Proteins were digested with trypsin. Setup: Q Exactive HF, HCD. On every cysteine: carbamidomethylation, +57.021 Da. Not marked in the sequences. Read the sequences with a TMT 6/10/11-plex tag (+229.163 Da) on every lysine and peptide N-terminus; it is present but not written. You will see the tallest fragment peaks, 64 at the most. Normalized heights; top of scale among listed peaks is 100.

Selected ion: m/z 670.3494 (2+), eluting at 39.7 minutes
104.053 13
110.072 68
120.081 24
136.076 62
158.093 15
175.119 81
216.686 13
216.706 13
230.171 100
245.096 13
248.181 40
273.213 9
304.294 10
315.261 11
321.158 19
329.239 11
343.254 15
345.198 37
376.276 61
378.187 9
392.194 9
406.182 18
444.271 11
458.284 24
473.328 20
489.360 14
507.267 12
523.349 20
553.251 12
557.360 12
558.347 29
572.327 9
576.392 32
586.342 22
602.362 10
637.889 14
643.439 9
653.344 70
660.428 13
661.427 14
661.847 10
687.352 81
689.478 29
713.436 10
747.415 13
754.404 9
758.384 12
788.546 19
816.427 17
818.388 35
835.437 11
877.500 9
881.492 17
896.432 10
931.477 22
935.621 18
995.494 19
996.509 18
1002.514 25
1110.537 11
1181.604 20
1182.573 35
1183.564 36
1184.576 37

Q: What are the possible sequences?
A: DVQDMLAYR [0.99]

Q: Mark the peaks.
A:
  175.119 y1
  653.344 y5
  896.432 y7
  995.494 y8
  345.198 b1
  444.271 b2
  572.327 b3
  687.352 b4
  818.388 b5
  931.477 b6
  1002.514 b7
  158.093 y1-NH3
  321.158 y2-NH3
  392.194 y3-NH3
  104.053 imm M
  136.076 imm Y
  230.171 intact tag

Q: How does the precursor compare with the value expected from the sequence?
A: The expected m/z is 670.3475, making the error +2.8 ppm.